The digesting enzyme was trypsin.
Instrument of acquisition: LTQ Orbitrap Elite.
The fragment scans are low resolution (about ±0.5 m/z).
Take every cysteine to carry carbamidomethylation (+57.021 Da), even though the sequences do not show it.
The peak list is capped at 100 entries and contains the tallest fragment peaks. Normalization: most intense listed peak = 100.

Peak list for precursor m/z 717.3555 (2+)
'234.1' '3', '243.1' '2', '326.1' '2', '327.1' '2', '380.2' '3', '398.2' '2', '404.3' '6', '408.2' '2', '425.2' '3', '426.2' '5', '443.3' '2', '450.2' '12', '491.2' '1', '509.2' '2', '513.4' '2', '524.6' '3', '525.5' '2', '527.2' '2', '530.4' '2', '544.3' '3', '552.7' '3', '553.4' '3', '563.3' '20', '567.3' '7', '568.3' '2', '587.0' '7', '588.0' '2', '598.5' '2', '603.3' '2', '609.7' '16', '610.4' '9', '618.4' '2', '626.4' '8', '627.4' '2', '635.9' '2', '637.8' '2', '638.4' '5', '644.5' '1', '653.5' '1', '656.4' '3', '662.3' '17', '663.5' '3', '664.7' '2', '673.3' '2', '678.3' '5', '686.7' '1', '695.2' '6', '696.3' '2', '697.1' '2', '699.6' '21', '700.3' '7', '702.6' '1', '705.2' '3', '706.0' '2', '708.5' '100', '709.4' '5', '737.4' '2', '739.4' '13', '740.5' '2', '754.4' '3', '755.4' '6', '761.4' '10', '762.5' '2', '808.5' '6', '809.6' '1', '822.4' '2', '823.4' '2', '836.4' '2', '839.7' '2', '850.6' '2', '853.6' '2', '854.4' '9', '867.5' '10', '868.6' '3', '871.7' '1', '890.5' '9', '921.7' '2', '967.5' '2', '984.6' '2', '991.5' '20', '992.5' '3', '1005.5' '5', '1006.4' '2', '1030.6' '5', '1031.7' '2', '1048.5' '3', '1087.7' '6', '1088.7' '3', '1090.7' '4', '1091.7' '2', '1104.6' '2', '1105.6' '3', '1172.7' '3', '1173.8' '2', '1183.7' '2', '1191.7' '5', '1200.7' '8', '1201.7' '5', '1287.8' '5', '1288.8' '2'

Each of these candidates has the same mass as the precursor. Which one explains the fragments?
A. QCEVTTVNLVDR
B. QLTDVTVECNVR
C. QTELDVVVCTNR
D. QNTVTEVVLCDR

D, peptide QNTVTEVVLCDR.

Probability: 99%
Assignments: {"b4-H2O": 425.2, "b4-NH3": 426.2, "y3": 450.2, "b5": 544.3, "y4": 563.3, "b6-NH3": 656.4, "y5": 662.3, "y5 M+1": 663.5, "parent-H2O 2+": 708.5, "b7-H2O": 754.4, "b7-NH3": 755.4, "y6": 761.4, "y6 M+1": 762.5, "b8-NH3": 854.4, "y7": 890.5, "b9": 984.6, "y8": 991.5, "y8 M+1": 992.5, "y9": 1090.7, "y9 M+1": 1091.7, "y10": 1191.7}